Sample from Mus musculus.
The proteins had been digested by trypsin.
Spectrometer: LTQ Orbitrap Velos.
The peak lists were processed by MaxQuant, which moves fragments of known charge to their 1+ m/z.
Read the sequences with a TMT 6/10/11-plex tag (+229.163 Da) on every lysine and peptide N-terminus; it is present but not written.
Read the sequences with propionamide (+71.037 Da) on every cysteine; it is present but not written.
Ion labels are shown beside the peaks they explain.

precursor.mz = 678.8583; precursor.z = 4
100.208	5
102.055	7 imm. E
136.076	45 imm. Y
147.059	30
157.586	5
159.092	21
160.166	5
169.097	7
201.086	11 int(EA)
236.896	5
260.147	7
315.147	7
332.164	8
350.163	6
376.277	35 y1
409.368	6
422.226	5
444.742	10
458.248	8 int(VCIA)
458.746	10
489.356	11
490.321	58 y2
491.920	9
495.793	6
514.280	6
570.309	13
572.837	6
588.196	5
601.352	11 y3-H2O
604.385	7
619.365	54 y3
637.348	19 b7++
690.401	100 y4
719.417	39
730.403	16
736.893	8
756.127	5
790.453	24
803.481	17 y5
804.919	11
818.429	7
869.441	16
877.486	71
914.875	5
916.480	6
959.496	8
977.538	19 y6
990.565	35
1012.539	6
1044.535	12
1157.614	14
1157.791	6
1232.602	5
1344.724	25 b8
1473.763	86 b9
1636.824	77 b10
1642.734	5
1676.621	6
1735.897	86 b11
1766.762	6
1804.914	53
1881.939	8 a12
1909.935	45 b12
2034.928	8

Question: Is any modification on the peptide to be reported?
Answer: Negative.

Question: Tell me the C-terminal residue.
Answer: It is lysine (K).

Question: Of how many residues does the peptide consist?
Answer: The peptide is 17 residues long.

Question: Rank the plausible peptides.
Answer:
  NVDKNDEAEYVCIAENK (firm)

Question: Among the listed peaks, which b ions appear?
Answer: b7, b8, b9, b10, b11 and b12.

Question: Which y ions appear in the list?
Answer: y1, y2, y3, y4, y5 and y6.

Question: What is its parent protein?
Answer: Neural cell adhesion molecule 1 (Ncam1, P13595), residues 277 to 293.

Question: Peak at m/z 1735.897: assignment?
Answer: It is b11 at m/z 1735.897: the first 11 residues (NVDKNDEAEYV), charge 1+.